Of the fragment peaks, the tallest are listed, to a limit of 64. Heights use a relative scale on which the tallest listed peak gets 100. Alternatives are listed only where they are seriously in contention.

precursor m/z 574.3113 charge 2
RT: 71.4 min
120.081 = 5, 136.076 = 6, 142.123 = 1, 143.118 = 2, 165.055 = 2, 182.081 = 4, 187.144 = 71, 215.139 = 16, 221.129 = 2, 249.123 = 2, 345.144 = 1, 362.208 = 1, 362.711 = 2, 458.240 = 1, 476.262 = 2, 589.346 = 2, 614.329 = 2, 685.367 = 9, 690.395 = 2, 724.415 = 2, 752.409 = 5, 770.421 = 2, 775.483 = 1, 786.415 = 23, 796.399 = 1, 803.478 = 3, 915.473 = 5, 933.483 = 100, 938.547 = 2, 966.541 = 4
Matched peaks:
m/z 182.081: y1 +Y
m/z 345.144: y2 +Y
m/z 614.329: y4 +RL
m/z 685.367: y5 +A
m/z 786.415: y6 +T
m/z 933.483: y7 +F
m/z 215.139: b2 +TI
m/z 362.208: b3 +F
m/z 690.395: b6 +TAR
m/z 803.478: b7 +L
m/z 966.541: b8 +Y
m/z 915.473: y7-H2O
m/z 458.240: y7-H2O++
m/z 187.144: a2
m/z 775.483: a7
m/z 938.547: a8
m/z 221.129: int FT-CO
m/z 249.123: int FT
m/z 476.262: int FTAR
m/z 120.081: imm(F)
m/z 136.076: imm(Y)
Leading candidate: TIFTARLYY
Probability correct: 0.99
PTMs: none | Elemental formula: C56H82N12O14 | Bond coverage: 7 of 8 | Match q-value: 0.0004 | Residues whose order the peaks leave open: T1-I2

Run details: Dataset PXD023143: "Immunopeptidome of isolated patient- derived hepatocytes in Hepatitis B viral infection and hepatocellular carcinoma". Organism of origin: Homo sapiens. Experimental condition: extract: HLA-I bound peptides (immunoprecipitation). The peptides were not produced by a protease digestion step. The mass spectrometer used was Orbitrap Fusion Lumos, with HCD as the fragmentation method.